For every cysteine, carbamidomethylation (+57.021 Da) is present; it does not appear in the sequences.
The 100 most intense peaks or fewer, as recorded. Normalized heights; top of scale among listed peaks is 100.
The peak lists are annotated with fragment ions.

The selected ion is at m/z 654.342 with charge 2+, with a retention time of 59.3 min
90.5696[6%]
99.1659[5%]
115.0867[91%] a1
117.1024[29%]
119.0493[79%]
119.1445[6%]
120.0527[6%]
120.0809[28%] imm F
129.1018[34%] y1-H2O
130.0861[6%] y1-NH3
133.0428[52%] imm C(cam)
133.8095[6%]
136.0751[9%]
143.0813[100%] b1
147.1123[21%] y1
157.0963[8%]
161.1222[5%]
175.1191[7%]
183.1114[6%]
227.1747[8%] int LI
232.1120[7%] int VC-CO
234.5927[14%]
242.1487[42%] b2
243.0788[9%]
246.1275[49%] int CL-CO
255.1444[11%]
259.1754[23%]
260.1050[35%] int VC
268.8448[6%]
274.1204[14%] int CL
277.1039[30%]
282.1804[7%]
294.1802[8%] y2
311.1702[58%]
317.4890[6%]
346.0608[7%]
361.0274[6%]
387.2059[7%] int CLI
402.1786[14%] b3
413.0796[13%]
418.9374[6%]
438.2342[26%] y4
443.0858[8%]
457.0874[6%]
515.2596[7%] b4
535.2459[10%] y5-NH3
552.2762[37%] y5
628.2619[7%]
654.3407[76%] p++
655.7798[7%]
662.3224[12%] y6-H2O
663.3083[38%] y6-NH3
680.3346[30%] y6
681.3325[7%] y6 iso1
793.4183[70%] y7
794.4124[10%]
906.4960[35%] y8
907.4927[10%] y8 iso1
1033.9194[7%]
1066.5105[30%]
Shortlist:
* [Carbamyl]-VVCLIQNGSFK (near certain, 99%)
Molecular formula: C57H94N16O17S; Calculated mass: 1306.6704 Da; Share of listed intensity explained: 66%; Cleavages seen: 9 of 10; From protein: Signal recognition particle subunit SRP72 (SRP72, O76094); Protein positions: 52-62; Observed mass: 1306.669 Da; Order not fixed by the main ion series: G8-S9

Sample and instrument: The sample analysed here came from Homo sapiens. Conditions of this sample: material: lung tissue; clinical group: adjacent non-tumor lung; method: label-free LC-MS/MS, Q Exactive, basic reversed-phase fractionation; fraction: bRPLC fraction 11. Proteolysis: trypsin. The fragmentation method was HCD.